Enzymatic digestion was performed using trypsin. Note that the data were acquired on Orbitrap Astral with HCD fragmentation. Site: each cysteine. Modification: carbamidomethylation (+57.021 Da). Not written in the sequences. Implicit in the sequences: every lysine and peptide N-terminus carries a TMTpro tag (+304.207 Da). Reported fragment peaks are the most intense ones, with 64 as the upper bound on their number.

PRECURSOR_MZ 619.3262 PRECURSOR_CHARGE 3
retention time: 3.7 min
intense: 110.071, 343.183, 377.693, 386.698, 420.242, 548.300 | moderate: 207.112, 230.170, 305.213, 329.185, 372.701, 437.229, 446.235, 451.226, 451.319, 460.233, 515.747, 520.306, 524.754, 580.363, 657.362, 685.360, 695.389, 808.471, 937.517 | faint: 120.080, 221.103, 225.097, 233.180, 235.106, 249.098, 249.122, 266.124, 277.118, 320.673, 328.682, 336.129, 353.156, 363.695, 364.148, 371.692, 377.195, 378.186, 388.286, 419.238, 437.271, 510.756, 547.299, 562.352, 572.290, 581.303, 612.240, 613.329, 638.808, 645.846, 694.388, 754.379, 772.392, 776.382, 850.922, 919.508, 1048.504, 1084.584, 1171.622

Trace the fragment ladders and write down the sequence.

The precursor at m/z 619.3262 with charge 3+ has a neutral mass of 1854.957 Da.

With water plus a proton (19.018) as the starting point, the y ladder from the C-terminus reads:
y1 451.319: +432.301 = K(+304.21)
y2 580.363: +129.044 = E
y3 695.389: +115.026 = D
y4 808.471: +113.082 = L/I
y5 937.517: +129.046 = E
y6 1084.584: +147.067 = F
y7 1171.622: +87.038 = S
Difference between MH+ and the last y ion: 684.34 = unidentified residues

b ions in order from the N-terminus, measured from a proton (1.007):
b1 420.242: +419.235 = D with the terminal +304.21
b2 548.300: +128.058 = Q
b3 685.360: +137.060 = H
b4 772.392: +87.032 = S
b6 1048.504: +276.112 = a gap that may be E + F (this step gives no order)

Peptide: DQHSFELDEK | calculated mass: 1854.961 Da. The ladders do not distinguish L from I.

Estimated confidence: 99%
Fragment assignments:
m/z 110.071: H immonium
m/z 120.080: F immonium
m/z 207.112: int(SF-CO)
m/z 225.097: int(HS)
m/z 235.106: int(SF)
m/z 249.122: int(FE-CO)
m/z 266.124: int(QH)
m/z 277.118: int(FE)
m/z 305.213: whole tag
m/z 343.183: b3++
m/z 353.156: int(QHS)
m/z 364.148: int(SFE)
m/z 377.693: b4-H2O++
m/z 378.186: b4-NH3++
m/z 386.698: b4++
m/z 420.242: b1
m/z 451.226: b5-H2O++
m/z 451.319: y1
m/z 460.233: b5++
m/z 515.747: b6-H2O++
m/z 520.306: a2
m/z 524.754: b6++
m/z 548.300: b2
m/z 562.352: y2-H2O
m/z 572.290: b7-H2O++
m/z 580.363: y2
m/z 581.303: b7++
m/z 613.329: prec-H2O+++
m/z 638.808: b8++
m/z 657.362: a3
m/z 685.360: b3
m/z 695.389: y3
m/z 754.379: b4-H2O
m/z 772.392: b4
m/z 808.471: y4
m/z 919.508: y5-H2O
m/z 937.517: y5
m/z 1048.504: b6
m/z 1084.584: y6
m/z 1171.622: y7